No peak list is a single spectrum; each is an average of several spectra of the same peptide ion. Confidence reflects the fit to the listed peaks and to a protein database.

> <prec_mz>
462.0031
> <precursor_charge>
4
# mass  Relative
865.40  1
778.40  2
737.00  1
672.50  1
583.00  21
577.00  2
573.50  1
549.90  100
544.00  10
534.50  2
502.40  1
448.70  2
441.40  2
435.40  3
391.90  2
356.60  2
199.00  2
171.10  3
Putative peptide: VVYRPEHVSFEELLK
ID confidence: confident, 99%
Alternative assignments: -
Mods: none; Theoretical neutral mass: 1843.9832 Da; Cleavages seen: 4 of 14; Protein: Mitochondrial peptide methionine sulfoxide reductase (Msra, Q923M1); Residues: 119-133; Organism: Rattus norvegicus
Fragment annotation: 865.40 = y_7, 549.90 = y_13^3, 583.00 = y_14^3, 199.00 = b_2, 441.40 = b_7^2, 171.10 = a_2, 544.00 = y_13-18^3 or y_13-17^3

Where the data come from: The biological source of the sample is Rattus norvegicus. Fragment ions were generated by CID. Fragment m/z values are accurate only to about 0.5.